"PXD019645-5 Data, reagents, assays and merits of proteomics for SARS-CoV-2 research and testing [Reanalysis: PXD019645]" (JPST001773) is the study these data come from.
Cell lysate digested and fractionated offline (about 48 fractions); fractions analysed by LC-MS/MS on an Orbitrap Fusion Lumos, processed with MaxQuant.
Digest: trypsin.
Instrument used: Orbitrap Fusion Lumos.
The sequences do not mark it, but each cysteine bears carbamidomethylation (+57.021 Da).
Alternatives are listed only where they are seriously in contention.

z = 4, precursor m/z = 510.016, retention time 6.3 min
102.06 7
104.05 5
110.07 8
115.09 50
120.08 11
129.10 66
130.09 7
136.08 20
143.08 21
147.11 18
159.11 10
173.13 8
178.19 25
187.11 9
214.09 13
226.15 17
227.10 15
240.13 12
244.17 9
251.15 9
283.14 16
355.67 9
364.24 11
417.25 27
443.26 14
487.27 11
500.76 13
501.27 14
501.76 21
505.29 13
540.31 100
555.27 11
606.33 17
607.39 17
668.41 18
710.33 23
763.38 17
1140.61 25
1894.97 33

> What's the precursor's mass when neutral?
2036.035 Da [(m/z − 1.00728) × 4].

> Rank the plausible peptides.
AAPKEEAEAMNNLKPPQAK
Estimated confidence: 0.99

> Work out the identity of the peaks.
imm(E) = 102.06, imm(M) = 104.05, a2 = 115.09, y1-H2O = 129.10, y1-NH3 = 130.09, b2 = 143.08, y1 = 147.11, int. PK = 226.15, b3 = 240.13, y4 = 443.26, y9++ = 505.29, y5 = 540.31, int. PKEEA = 555.27, y11++ = 606.33, y6 = 668.41, y10 = 1140.61, y17 = 1894.97

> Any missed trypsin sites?
Number missed: 1, directly after K4.

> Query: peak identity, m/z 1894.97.
m/z 1894.97, ion y17, the last 17 residues (PKEEAEAMNNLKPPQAK), charge 1+.

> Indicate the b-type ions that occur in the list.
b2 and b3.

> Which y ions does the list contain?
y1, y4, y5, y6, y9, y10, y11 and y17.